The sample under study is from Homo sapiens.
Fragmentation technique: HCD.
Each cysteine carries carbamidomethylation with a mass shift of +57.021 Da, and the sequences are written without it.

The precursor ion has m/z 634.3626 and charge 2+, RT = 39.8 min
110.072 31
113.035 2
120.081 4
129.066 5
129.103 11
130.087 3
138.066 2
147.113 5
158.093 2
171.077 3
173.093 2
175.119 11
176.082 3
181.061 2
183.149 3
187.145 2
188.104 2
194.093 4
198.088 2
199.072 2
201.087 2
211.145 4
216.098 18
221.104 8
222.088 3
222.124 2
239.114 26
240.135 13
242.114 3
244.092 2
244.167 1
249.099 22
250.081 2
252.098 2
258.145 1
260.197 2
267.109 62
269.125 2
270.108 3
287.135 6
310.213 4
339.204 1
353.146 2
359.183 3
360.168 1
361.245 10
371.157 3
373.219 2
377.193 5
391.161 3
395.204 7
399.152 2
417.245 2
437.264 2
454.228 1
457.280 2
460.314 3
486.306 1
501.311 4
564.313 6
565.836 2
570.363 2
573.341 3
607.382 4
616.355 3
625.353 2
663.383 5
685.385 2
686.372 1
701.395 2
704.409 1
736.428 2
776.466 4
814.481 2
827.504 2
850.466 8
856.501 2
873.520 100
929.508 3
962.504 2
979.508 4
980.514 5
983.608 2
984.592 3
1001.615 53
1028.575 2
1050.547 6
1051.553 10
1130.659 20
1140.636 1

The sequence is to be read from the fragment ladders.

The precursor ion (m/z 634.3626, charge 2+) has a neutral mass of 1266.711 Da.

The y series goes from the C-terminus, and its starting value is water plus a proton (19.018):
y1 175.119: +156.101 = R
y3 417.245: +242.126 = tentatively E + L/I, or K + N, order unknown
y4 564.313: +147.068 = F
y5 663.383: +99.070 = V
y6 776.466: +113.083 = L/I
y7 873.520: +97.054 = P
y8 1001.615: +128.095 = K
y9 1130.659: +129.044 = E
Remainder from the last y ion to MH+: 137.06 = H

b series read N-terminus first; origin at a proton (1.007):
b2 267.109: +266.102 = tentatively E + H, order unknown
b3 395.204: +128.095 = K
b 704.409: +309.205 = residues left unassigned

So far the sequence reads HEKPLVF[242.126 Da]R, with masses in place of the unread parts. L = Leu or Ile.

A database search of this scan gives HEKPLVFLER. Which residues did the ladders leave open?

242.126 Da is LE, whose residues add up to 242.127.
Its calculated mass is 1266.708 Da, and the precursor gives 1266.711.

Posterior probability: 99%
Peak labels:
175.119  y1
417.245  y3
564.313  y4
663.383  y5
776.466  y6
873.520  y7
437.264  y7²⁺
1001.615  y8
501.311  y8²⁺
1130.659  y9
565.836  y9²⁺
267.109  b2
395.204  b3
704.409  b6
158.093  y1-NH3
287.135  y2-NH3
856.501  y7-NH3
983.608  y8-H2O
984.592  y8-NH3
249.099  b2-H2O
377.193  b3-H2O
239.114  a2
625.353  precursor-H2O²⁺
183.149  PL-CO internal
211.145  PL internal
240.135  EK-H2O internal
258.145  EK internal
310.213  PLV internal
457.280  PLVF internal
570.363  PLVFL internal
110.072  imm H
120.081  imm F